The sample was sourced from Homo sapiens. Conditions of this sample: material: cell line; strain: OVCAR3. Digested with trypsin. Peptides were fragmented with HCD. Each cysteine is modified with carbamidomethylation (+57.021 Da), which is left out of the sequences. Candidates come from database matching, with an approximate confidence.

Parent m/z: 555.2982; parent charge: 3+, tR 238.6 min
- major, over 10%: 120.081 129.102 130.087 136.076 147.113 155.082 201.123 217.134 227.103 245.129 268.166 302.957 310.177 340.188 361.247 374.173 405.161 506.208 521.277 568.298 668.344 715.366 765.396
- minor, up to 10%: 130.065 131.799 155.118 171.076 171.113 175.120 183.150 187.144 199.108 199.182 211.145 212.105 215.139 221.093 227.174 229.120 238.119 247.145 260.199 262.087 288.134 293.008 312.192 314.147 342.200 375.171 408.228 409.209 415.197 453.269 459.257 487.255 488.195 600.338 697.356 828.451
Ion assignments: 147.113: y1; 260.199: y2; 361.247: y3; 521.277: y4; 668.344: y5; 765.396: y6; 245.129: b2; 374.173: b3; 487.255: b4; 600.338: b5; 715.366: b6; 828.451: b7; 129.102: y1-H2O; 130.087: y1-NH3; 697.356: b6-H2O; 217.134: a2; 187.144: int TL-CO; 199.108: int PE-CO; 199.182: int IL-CO; 201.123: int LD-CO; 215.139: int TL; 227.103: int PE; 227.174: int IL; 229.120: int LD; 262.087: int CT; 340.188: int PEI; 375.171: int CTL; 405.161: int PFC; 453.269: int PEIL; 506.208: int PFCT; 568.298: int PEILD; 120.081: immonium F
First choice: FPEILDLAPFCTLK (prob. 99%)
Molecular formula: C79H122N16O21S; Share of listed intensity explained: 74%; Cleavages seen: 12 of 13; Protein match: Ubiquitin carboxyl-terminal hydrolase 16 (USP16, Q9Y5T5); Residues the ladder does not order: F1-P2